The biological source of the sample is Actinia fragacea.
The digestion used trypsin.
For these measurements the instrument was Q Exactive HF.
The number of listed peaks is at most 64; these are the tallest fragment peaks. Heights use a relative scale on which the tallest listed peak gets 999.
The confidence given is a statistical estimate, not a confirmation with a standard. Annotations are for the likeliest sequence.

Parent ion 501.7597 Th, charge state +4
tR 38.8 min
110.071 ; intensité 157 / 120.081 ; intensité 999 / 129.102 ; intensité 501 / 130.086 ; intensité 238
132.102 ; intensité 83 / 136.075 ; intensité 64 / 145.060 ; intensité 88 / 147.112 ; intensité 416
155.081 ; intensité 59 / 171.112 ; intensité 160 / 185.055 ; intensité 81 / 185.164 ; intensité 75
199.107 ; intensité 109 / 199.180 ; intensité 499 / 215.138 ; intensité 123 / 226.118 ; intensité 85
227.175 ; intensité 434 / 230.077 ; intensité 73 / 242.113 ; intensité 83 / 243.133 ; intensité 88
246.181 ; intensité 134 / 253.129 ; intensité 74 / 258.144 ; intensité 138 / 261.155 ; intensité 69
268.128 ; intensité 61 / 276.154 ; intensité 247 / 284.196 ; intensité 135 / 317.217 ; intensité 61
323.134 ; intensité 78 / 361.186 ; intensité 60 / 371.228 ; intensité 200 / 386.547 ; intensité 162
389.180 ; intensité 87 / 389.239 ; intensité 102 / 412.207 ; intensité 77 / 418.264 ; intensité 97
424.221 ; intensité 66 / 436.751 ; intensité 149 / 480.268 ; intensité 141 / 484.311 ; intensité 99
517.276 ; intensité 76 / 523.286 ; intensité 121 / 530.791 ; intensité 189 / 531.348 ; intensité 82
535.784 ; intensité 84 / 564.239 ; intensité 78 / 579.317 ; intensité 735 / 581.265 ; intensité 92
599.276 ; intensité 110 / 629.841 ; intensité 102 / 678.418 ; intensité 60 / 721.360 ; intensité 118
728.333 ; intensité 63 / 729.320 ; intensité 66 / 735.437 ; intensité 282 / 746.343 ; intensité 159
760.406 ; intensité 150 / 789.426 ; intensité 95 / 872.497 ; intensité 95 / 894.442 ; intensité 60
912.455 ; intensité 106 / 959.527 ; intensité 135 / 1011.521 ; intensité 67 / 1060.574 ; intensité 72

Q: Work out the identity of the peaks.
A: y1 147.112 | y2 246.181 | y3 317.217 | y4 418.264 | y5 531.348 | y6 678.418 | y7 735.437 | y8 872.497 | y8++ 436.751 | y9 959.527 | y9++ 480.268 | y10 1060.574 | y10++ 530.791 | y11++ 579.317 | y11+++ 386.547 | y12++ 629.841 | b2 230.077 | b6 599.276 | b7 746.343 | y1-H2O 129.102 | y1-NH3 130.086 | b6-H2O 581.265 | b7-H2O 728.333 | b7-NH3 729.320 | GS internal 145.060 | PG internal 155.081 | AV internal 171.112 | TP internal 199.107 | LT internal 215.138 | PGS internal 242.113 | PGSF internal 389.180 | imm H 110.071 | imm F 120.081

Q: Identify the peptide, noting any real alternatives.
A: DNKPGSFTPTSHGFLTAVK
Probability correct: 99%

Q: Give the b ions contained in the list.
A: b2, b6 and b7.

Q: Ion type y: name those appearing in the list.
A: y1, y2, y3, y4, y5, y6, y7, y8, y9, y10, y11 and y12.